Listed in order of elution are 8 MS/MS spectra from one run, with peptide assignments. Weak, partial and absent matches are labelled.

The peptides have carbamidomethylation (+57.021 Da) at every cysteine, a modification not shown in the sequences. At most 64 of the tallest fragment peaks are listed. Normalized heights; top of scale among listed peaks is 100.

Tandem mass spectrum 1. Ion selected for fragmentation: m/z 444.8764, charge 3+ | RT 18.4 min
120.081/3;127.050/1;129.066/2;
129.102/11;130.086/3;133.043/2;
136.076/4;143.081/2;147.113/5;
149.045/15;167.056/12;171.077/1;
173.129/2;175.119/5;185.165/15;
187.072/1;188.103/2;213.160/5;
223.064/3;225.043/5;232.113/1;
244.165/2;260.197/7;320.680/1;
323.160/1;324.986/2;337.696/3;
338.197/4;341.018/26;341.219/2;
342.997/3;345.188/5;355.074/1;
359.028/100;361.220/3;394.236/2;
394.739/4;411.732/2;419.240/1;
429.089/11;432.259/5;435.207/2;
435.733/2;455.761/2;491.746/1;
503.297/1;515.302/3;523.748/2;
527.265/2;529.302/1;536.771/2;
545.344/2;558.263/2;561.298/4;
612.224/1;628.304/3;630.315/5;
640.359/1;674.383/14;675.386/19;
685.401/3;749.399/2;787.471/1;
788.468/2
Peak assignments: 133.04 = imm(C(cam)), 175.12 = y1, 188.10 = a2, 361.22 = y3, 432.26 = y4, 491.75 = y9-CH4SO^2+, 523.75 = y9^2+, 545.34 = y5, 685.40 = y7-CH4SO, 749.40 = y7
Potential peptides:
1. NTACHGM(+15.99)LASVR 0.90
Modifications: oxidation on M7
Calculated mass: 1331.6074 Da
Cleavages seen: 6 of 11
Protein's organism: Dicentrarchus labrax
Residues the ladder does not order: N1-A3, C4-H5, G6-M7, S10-V11

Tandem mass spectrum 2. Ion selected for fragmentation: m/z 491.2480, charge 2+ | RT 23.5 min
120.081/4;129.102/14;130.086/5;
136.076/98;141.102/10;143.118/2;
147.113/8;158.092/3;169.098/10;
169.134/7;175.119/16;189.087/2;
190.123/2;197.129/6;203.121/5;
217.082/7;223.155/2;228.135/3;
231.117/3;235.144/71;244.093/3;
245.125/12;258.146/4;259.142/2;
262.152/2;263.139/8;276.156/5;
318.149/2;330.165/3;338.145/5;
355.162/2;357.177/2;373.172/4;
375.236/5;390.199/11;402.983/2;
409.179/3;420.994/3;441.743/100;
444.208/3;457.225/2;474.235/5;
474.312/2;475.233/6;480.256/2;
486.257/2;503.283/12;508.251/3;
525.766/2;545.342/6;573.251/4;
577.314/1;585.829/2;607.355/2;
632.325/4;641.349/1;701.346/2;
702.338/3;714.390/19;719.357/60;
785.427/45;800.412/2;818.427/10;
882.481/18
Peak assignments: 129.10 = y1-H2O, 130.09 = y1-NH3, 136.08 = imm(Y), 147.11 = y1, 189.09 = int(SE-CO), 217.08 = int(SE), 228.14 = int(LN), 235.14 = a2, 244.09 = int(NE), 258.15 = y2-H2O, 263.14 = b2, 276.16 = y2, 330.17 = int(SEL), 357.18 = int(ELN), 373.17 = y3-NH3, 390.20 = y3, 444.21 = int(SELN), 486.26 = y4-NH3, 503.28 = y4, 632.33 = y5, 701.35 = y6-H2O, 719.36 = y6, 800.41 = y7-H2O, 818.43 = y7
Potential peptides:
1. YVSELNEK 0.99
Modifications: none
Calculated mass: 980.4815 Da
Cleavages seen: 7 of 7
Protein's organism: Dicentrarchus labrax
Residues the ladder does not order: none

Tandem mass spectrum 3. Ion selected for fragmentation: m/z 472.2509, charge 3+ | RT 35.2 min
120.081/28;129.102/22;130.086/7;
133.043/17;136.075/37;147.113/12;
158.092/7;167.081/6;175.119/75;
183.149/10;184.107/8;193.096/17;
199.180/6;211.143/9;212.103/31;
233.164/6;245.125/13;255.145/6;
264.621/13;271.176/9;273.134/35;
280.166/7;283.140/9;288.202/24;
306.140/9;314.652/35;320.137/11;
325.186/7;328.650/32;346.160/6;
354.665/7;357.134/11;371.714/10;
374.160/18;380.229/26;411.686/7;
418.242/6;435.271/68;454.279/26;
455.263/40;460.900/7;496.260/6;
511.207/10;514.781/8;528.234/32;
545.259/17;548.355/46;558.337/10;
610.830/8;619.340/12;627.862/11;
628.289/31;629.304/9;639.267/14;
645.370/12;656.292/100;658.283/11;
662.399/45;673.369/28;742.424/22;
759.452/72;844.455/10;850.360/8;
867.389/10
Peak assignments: 120.08 = imm(F), 133.04 = a1, 158.09 = y1-NH3, 175.12 = y1, 184.11 = int(PN-CO), 212.10 = int(PN), 264.62 = b5^2+, 271.18 = y2-NH3, 283.14 = int(PGQ), 288.20 = y2, 320.14 = b6-NH3^2+, 325.19 = int(PNI), 328.65 = b6^2+, 357.13 = b3-NH3, 371.71 = y6-NH3^2+, 374.16 = b3, 380.23 = y6^2+, 418.24 = y3-NH3, 435.27 = y3, 511.21 = b5-NH3, 528.23 = b5, 548.36 = y4, 619.34 = y11-NH3^2+, 627.86 = y11^2+, 639.27 = b6-NH3, 645.37 = y5-NH3, 656.29 = b6, 662.40 = y5, 742.42 = y6-NH3, 759.45 = y6, 850.36 = b8-NH3, 867.39 = b8
Potential peptides:
1. CGRPGQPNIFIR 0.99
Modifications: only the fixed ones
Calculated mass: 1413.7299 Da
Cleavages seen: 9 of 11
Protein's organism: Dicentrarchus labrax
Residues the ladder does not order: G2-R3, P4-G5

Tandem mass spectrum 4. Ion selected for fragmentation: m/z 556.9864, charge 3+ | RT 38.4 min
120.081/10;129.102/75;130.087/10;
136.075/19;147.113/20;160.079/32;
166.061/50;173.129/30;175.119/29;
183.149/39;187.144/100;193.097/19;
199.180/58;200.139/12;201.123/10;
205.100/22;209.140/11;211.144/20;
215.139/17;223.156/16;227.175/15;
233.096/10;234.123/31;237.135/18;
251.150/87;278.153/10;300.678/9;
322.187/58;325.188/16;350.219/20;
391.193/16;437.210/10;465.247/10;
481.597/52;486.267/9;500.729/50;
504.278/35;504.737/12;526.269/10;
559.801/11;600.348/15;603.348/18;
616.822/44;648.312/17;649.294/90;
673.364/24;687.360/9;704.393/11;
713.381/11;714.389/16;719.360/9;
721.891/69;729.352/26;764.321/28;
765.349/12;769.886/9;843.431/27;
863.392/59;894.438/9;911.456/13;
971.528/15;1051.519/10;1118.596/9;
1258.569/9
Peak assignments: 120.08 = imm(F), 175.12 = y1, 199.18 = a2, 227.18 = b2, 300.68 = y5^2+, 325.19 = int(PLN), 481.60 = y12^3+, 486.27 = y8^2+, 559.80 = y9^2+, 600.35 = y5, 616.82 = y10^2+, 673.36 = y11^2+, 713.38 = y12-NH3^2+, 714.39 = y6, 721.89 = y12^2+, 843.43 = y7, 971.53 = y8, 1118.60 = y9
Potential peptides:
1. LLPLNFKENPEKAR 0.99
Modifications: none
Calculated mass: 1667.9359 Da
Cleavages seen: 9 of 13
Protein's organism: Dicentrarchus labrax
Residues the ladder does not order: P10-A13
Likely interfering peptide: TIAKYEM(+15.99)DTVLSER, charge 3, m/z 557.95; its peaks: 215.14 = b2, 391.19 = y3, 504.28 = y4, 603.35 = y5, 704.39 = y6, 1258.57 = y10

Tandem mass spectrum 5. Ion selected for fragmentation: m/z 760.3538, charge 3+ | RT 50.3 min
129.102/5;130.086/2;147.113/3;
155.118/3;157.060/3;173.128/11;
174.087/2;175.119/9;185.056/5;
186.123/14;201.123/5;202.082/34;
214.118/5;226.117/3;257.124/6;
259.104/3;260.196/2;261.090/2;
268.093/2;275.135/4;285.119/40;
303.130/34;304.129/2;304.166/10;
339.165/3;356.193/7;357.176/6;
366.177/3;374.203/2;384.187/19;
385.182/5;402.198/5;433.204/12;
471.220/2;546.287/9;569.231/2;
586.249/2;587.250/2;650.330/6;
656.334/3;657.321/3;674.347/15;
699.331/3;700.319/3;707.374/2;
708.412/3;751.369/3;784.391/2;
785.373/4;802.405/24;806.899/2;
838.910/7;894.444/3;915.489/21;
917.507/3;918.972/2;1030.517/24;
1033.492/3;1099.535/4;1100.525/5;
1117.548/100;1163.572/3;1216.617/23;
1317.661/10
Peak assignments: 129.10 = y1-H2O, 130.09 = y1-NH3, 147.11 = y1, 186.12 = a2, 214.12 = b2, 838.91 = y15^2+, 1033.49 = y18^2+
Potential peptides:
1. NVMEEPQNLEM(+15.99)AADGRVTMK 0.50
2. NVMEEPQNLEMAADGRVTM(+15.99)K 0.10
Too few site-determining ions to place the modification firmly.
Likely interfering peptide: SNTVSDLQQLEER, charge 2, m/z 759.87; its peaks: 175.12 = y1, 202.08 = b2, 303.13 = b3, 402.20 = b4, 433.20 = y3, 546.29 = y4, 674.35 = y5, 802.41 = y6, 915.49 = y7, 1030.52 = y8, 1117.55 = y9, 1216.62 = y10, 1317.66 = y11

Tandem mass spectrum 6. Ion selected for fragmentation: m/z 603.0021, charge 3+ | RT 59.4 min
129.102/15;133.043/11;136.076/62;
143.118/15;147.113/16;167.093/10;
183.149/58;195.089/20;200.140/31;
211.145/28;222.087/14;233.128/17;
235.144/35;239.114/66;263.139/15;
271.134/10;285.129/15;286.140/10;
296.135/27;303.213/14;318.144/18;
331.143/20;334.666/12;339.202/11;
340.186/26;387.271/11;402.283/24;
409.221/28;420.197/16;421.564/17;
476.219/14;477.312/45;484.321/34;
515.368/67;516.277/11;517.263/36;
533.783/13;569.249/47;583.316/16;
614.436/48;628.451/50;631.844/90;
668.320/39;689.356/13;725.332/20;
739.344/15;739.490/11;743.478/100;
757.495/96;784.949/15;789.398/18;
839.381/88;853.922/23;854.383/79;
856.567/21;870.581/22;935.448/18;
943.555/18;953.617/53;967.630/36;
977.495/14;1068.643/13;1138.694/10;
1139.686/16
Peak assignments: 129.10 = y1-H2O, 133.04 = imm(C(cam)), 147.11 = y1, 167.09 = int(HG-CO), 183.15 = int(PL-CO), 195.09 = int(HG), 211.15 = int(PL), 239.11 = b2, 285.13 = b5^2+, 286.14 = int(VAD), 296.14 = b3, 303.21 = y2, 331.14 = int(GIC), 334.67 = b6^2+, 340.19 = int(PLE), 402.28 = y3, 409.22 = b4, 476.22 = b9^2+, 477.31 = y8^2+, 515.37 = y4, 569.25 = b5, 614.44 = y5, 668.32 = b6, 743.48 = y6, 784.95 = y14^2+, 854.38 = b8, 856.57 = y7, 953.62 = y8, 1068.64 = y9, 1139.69 = y10
Potential peptides:
1. THGICVADPLEVIVRK 0.99
Modifications: only the fixed ones
Calculated mass: 1805.9822 Da
Cleavages seen: 14 of 15
Protein's organism: Dicentrarchus labrax
Residues the ladder does not order: T1-H2

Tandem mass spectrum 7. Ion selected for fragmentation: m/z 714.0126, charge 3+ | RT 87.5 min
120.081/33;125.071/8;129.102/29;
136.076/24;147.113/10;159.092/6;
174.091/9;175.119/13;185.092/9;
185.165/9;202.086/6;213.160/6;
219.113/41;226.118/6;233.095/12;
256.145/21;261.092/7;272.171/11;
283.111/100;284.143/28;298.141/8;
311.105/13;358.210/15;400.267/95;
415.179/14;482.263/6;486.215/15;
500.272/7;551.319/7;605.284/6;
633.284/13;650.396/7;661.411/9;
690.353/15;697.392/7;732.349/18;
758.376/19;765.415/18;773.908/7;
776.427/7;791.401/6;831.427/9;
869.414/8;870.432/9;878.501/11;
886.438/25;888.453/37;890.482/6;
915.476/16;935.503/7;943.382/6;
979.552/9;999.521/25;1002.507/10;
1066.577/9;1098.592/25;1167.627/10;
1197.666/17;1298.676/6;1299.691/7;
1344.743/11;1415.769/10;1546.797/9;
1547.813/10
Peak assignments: 120.08 = imm(F), 175.12 = y1, 298.14 = b3-H2O, 482.26 = b5-H2O, 500.27 = b5, 690.35 = y7, 791.40 = y8, 888.45 = y9
Potential peptides:
1. ESVLAVMNM(+15.99)FNPTGASSVNR 0.45
2. ESVLAVM(+15.99)NMFNPTGASSVNR 0.45
Too few site-determining ions to place the modification firmly.
Protein's organism: Dicentrarchus labrax

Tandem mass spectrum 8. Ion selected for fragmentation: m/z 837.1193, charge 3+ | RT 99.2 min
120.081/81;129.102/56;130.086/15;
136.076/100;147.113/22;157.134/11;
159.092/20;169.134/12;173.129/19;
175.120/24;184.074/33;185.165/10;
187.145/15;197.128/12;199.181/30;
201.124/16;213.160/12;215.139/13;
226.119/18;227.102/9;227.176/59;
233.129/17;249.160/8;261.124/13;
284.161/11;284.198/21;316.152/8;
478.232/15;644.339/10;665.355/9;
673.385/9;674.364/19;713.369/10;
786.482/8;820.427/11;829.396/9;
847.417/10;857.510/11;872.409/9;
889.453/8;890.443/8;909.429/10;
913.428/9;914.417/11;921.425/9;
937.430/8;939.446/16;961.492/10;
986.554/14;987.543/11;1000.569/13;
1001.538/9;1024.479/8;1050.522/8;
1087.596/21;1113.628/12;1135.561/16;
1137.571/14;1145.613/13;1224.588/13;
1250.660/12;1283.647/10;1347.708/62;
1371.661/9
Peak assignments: 120.08 = imm(F), 129.10 = y1-H2O, 130.09 = y1-NH3, 147.11 = y1, 478.23 = y4, 820.43 = y14-NH3^2+, 921.43 = y8-NH3, 1113.63 = b10, 1283.65 = y11
Potential peptides:
1. KAELNLPSFIIPFTDFVVPSM(+15.99)K 0.60
Likely interfering peptide: ILVPYTEALQAWLR, charge 2, m/z 836.97; its peaks: 175.12 = y1, 227.18 = b2, 1000.57 = b9, 1087.60 = y9, 1250.66 = y10, 1347.71 = y11

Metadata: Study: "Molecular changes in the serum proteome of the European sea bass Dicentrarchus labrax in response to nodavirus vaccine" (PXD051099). In terms of species, the sample is from Dicentrarchus labrax. Serum proteins run briefly into SDS-PAGE, excised as a single band, trypsin digested; peptides separated by reverse-phase nanoLC (Vanquish Neo) and analysed label-free on an Orbitrap Exploris 480. Protease for the digest: trypsin. Acquired on Orbitrap Exploris 480.